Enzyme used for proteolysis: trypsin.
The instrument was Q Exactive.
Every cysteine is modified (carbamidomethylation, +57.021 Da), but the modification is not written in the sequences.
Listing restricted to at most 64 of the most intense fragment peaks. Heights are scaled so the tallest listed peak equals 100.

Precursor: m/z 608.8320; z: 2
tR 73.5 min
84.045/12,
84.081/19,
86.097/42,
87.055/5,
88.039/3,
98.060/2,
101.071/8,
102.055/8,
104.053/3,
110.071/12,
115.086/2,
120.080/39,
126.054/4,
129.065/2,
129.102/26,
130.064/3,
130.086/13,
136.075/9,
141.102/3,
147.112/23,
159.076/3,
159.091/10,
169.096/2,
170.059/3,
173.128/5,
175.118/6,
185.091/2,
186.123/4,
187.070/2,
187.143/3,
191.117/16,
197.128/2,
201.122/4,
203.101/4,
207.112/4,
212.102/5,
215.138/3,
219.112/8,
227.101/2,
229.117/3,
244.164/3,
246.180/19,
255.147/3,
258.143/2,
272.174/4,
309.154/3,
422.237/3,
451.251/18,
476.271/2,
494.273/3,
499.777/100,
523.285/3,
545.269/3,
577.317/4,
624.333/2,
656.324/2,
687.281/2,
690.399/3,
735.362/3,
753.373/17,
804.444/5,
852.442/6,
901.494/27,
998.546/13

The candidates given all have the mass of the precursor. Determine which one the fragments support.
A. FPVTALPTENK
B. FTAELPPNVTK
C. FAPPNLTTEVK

C, sequence FAPPNLTTEVK. Matched b and y ion counts: 1 for A, 1 for B and 11 for C.

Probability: 0.99
Annotated peaks:
y1 147.112
y2 246.180
y4 476.271
y5 577.317
y6 690.399
y7 804.444
y8 901.494
y8(2+) 451.251
y9 998.546
y9(2+) 499.777
b2 219.112
y1-18 129.102
y1-17 130.086
a2 191.117
AP-28 internal 141.102
AP internal 169.096
TT-18 internal 185.091
LT-28 internal 187.143
LT-18 internal 197.128
EV-28 internal 201.122
TT internal 203.101
PN internal 212.102
LT internal 215.138
EV internal 229.117
PPN internal 309.154
PPNL internal 422.237
PPNLT internal 523.285
PPNLTT internal 624.333
PNLTTE internal 656.324
immonium E-18 84.045
immonium K-17 84.081
immonium L/I 86.097
immonium N 87.055
immonium E 102.055
immonium F 120.080